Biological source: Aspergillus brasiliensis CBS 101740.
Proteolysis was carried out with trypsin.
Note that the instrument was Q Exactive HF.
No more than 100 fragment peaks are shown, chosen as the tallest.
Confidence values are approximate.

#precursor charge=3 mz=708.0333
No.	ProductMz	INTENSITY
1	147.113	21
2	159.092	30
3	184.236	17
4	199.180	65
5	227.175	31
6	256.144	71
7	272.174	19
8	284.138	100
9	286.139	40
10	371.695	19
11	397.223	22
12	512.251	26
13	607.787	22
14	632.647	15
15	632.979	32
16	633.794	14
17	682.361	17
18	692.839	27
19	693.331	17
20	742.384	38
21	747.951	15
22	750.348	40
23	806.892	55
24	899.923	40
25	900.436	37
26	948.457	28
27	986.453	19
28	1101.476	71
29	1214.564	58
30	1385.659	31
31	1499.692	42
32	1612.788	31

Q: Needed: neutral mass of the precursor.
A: A neutral mass of 2121.078 Da follows from (m/z − 1.00728) × 3.

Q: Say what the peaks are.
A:
147.113 → y1+
742.384 → y5+
371.695 → y5++
986.453 → y7+
1101.476 → y8+
1214.564 → y9+
607.787 → y9++
692.839 → y11++
1499.692 → y12+
750.348 → y12++
1612.788 → y13+
806.892 → y13++
899.923 → y14++
948.457 → y15++
227.175 → b2+
199.180 → a2+
256.144 → int PW-CO
284.138 → int PW
286.139 → int LDG
397.223 → int LPW
512.251 → int PWLD
159.092 → imm. W

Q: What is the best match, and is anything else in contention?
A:
  LLPWLDGLLDEDERYFK (confidence 0.99)